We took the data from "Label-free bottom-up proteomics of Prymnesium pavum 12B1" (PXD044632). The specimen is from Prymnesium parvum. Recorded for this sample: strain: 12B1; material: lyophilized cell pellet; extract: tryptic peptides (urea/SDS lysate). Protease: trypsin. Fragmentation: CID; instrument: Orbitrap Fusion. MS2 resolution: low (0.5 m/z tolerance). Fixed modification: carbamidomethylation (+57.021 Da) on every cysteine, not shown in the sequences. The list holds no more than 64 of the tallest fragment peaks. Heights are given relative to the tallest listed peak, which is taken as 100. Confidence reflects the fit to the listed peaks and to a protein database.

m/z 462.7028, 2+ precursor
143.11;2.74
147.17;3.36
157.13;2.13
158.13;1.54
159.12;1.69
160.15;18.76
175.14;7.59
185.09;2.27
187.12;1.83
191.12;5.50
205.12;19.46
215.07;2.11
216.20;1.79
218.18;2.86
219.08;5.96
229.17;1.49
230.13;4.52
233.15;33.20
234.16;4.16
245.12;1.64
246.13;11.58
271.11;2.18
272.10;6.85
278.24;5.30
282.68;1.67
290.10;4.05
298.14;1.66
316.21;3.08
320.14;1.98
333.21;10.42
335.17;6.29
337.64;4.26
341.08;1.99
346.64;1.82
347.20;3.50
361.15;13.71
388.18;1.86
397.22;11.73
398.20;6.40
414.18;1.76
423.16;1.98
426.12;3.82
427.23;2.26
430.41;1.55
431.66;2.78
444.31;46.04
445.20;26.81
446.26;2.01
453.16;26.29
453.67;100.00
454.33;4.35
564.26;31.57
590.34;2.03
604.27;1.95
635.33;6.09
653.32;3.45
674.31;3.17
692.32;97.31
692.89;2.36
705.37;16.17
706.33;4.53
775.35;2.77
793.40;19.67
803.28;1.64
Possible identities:
  MTGATQCR - 99%
Modifications: only the fixed ones | Elemental formula: C34H61N13O13S2 | Error: -4.6 ppm | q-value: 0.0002 | Protein: 60S ribosomal protein L17 (AB1Y20_017522, A0AB34JNP1) | Organism: Prymnesium parvum | Neutral mass: 923.391 Da | Residues whose order the peaks leave open: T5-Q6
Assignments: 175.14 [y1] | 335.17 [y2] | 564.26 [y4] | 635.33 [y5] | 692.32 [y6] | 793.40 [y7] | 397.22 [y7++] | 233.15 [b2] | 290.10 [b3] | 361.15 [b4] | 590.34 [b6] | 157.13 [y1-H2O] | 674.31 [y6-H2O] | 775.35 [y7-H2O] | 215.07 [b2-H2O] | 272.10 [b3-H2O] | 205.12 [a2] | 333.21 [a4] | 453.67 [precursor-H2O++]